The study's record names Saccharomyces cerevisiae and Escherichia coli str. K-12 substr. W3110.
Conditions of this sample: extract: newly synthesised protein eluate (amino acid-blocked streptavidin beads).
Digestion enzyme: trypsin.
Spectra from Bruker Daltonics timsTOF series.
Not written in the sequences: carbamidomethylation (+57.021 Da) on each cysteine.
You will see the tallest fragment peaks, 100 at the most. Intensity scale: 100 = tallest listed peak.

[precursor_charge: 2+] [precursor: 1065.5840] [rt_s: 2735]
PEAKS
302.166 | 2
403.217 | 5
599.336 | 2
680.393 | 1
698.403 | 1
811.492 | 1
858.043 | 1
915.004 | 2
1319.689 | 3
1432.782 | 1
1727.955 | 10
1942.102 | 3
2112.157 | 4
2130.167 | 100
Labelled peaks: 1319.69 is y11, 1432.78 is y12, 1727.96 is y15, 915.00 is y16(2+), 1942.10 is y17, 302.17 is b3, 403.22 is b4, 599.34 is b6, 698.40 is b7, 811.49 is b8, 680.39 is b7-18, 2130.17 is prec
Possible sequences: {"STLTPVVISNMDEIKELIK": "fairly confident, 90%"}
PTMs: none
Chemical formula: C94H164N22O31S
Monoisotopic mass: 2129.1654 Da
Error: -5.6 ppm
Explained intensity: 96%
Bonds covered: 6 of 18
Order not fixed by the main ion series: S1-T2, P5-V6, S9-K19